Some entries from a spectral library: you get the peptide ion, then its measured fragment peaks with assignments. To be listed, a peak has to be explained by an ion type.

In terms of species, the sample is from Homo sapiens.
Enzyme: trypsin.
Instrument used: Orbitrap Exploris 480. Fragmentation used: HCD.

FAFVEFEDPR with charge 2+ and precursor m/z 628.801
120.081:588 "F immonium"
175.120:110 "y1"
191.119:200 "a2"
219.114:265 "b2"
254.162:44 "y2-H2O"
272.173:999 "y2"
366.184:95 "b3"
663.314:108 "y5"
792.350:187 "y6"
891.421:106 "y7"
1038.490:88 "y8"
Confidence: secure, 99%

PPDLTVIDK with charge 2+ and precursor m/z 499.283
129.103:592 "y1-H2O"
130.087:586 "y1-NH3"
147.114:653 "y1"
213.088:350 "PD internal"
262.141:812 "y2"
310.143:259 "b3"
326.173:246 "PDL internal"
375.227:316 "y3"
450.757:999 "y8(2+)"
474.293:387 "y4"
506.261:276 "b5-H2O"
524.274:358 "b5"
526.292:262 "PDLTV internal"
623.346:413 "b6"
688.431:460 "y6"
803.454:814 "y7"
851.453:364 "b8"
900.515:872 "y8"
Confidence: secure, 99%

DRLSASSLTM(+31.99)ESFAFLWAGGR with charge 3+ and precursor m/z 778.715
120.081:999 "F immonium"
159.093:117 "W immonium"
201.124:761 "LS internal"
261.159:128 "FL internal"
265.086:117 "TM(+31.99) internal"
289.162:247 "y3"
360.200:380 "y4"
546.279:675 "y5"
630.328:113 "b6"
646.796:128 "b12-H2O(2+)"
659.364:347 "y6"
717.355:233 "b7"
806.427:828 "y7"
830.437:352 "b8"
877.469:418 "y8"
896.412:137 "y16(2+)"
931.486:160 "b9"
1024.542:236 "y9"
1094.519:121 "b10"
1111.574:169 "y10"
1292.575:177 "b12-H2O"
Confidence: probable, 90%